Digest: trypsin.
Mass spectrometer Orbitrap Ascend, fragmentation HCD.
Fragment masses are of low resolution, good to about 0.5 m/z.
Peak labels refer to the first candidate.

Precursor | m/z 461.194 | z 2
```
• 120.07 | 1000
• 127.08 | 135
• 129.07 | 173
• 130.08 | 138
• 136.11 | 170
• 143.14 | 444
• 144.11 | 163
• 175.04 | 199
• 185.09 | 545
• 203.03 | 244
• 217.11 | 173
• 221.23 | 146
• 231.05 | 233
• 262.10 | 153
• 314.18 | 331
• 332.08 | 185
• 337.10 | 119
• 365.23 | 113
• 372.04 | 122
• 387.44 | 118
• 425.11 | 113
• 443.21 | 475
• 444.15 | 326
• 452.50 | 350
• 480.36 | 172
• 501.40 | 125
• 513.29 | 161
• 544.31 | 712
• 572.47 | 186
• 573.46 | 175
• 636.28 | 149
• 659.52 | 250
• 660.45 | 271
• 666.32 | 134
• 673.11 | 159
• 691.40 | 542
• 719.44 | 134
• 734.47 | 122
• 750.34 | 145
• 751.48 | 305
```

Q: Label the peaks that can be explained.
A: 120.07 is Imm-F, 185.09 is y1, 203.03 is a2, 231.05 is b2, 314.18 is y2, 443.21 is y3, 452.50 is prec-H2O++, 544.31 is y4, 691.40 is y5

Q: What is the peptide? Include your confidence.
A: DDFTEER(+10.01)
Confidence in the match: confident

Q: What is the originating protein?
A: Succinate dehydrogenase [ubiquinone] iron-sulfur subunit, mitochondrial (SDHB, P21912), residues 224 to 230.

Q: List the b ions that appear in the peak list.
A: b2.